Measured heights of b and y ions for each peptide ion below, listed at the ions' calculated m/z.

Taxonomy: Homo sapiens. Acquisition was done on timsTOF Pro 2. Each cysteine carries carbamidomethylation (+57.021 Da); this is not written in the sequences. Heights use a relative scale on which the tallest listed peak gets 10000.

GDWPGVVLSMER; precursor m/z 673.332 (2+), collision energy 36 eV
359.135 -> 7905 = b3, 435.202 -> 5713 = y3, 456.188 -> 5903 = b4, 522.234 -> 6094 = y4, 612.278 -> 7715 = b6, 635.318 -> 10000 = y5, 711.346 -> 5332 = b7, 734.387 -> 5239 = y6, 833.455 -> 6284 = y7, 890.476 -> 8188 = y8,
987.529 -> 6763 = y9

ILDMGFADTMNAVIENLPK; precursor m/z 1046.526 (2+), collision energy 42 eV
342.202 -> 6860 = b3, 357.250 -> 3430 = y3, 471.293 -> 3040 = y4, 530.264 -> 1863 = b5, 600.335 -> 4805 = y5, 677.333 -> 5786 = b6, 713.419 -> 10000 = y6, 748.370 -> 3823 = b7, 812.488 -> 4805 = y7, 863.397 -> 2744 = b8,
883.525 -> 3530 = y8, 964.444 -> 7061 = b9, 997.568 -> 3040 = y9, 1128.608 -> 3137 = y10, 1209.528 -> 4509 = b11, 1229.656 -> 3333 = y11, 1280.565 -> 2744 = b12, 1379.633 -> 4707 = b13, 1415.720 -> 9019 = y13, 1492.717 -> 980 = b14

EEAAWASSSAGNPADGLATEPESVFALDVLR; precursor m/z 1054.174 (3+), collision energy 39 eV
401.167 -> 6455 = b4, 502.298 -> 7998 = y4, 587.246 -> 3364 = b5, 615.382 -> 2637 = y5, 623.346 -> 7183 = y11^2, 658.283 -> 7271 = b6, 686.420 -> 4546 = y6, 738.391 -> 7544 = y13^2, 745.315 -> 5728 = b7, 773.909 -> 6455 = y14^2,
830.451 -> 7729 = y15^2, 832.347 -> 10000 = b8, 833.488 -> 4636 = y7, 916.475 -> 4819 = y17^2, 919.379 -> 3818 = b9, 932.556 -> 3818 = y8, 990.416 -> 5635 = b10, 1000.520 -> 6909 = y19^2, 1047.438 -> 4910 = b11, 1161.481 -> 4819 = b12,
1245.684 -> 4819 = y11, 1287.638 -> 7271 = y26^2, 1329.571 -> 2727 = b14, 1374.726 -> 1364 = y12, 1475.774 -> 2817 = y13